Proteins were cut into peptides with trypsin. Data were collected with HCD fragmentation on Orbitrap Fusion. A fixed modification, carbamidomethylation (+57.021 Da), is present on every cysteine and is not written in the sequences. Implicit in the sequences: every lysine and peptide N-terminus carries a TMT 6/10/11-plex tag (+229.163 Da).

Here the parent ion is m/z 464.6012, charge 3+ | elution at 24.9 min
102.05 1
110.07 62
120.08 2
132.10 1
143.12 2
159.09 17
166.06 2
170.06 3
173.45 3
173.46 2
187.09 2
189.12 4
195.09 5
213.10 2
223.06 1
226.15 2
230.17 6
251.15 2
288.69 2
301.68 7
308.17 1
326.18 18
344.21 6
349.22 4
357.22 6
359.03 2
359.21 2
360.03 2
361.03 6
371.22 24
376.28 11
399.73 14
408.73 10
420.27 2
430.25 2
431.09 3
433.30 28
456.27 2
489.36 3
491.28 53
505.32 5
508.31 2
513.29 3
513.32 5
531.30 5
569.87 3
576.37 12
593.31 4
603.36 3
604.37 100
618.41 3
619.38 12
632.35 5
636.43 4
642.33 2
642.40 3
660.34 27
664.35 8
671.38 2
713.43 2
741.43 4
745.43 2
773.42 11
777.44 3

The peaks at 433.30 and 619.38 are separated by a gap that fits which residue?
The spacing comes out at 186.08. That corresponds to tryptophan (W), residue mass 186.08.

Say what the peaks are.
m/z 376.28: y_1 +K
m/z 433.30: y_2 +G
m/z 619.38: y_3 +W
m/z 359.21: b_1 +E
m/z 430.25: b_2 +A
m/z 531.30: b_3 +T
m/z 660.34: b_4 +E
m/z 773.42: b_5 +L
m/z 301.68: y_3-NH3(2+)
m/z 513.29: b_3-H2O
m/z 642.33: b_4-H2O
m/z 632.35: a_4
m/z 745.43: a_5
m/z 102.05: immonium E
m/z 159.09: immonium W
m/z 230.17: tag ion

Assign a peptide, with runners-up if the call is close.
EATELWGK
Estimated probability: 99%

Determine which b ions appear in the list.
b1, b2, b3, b4 and b5.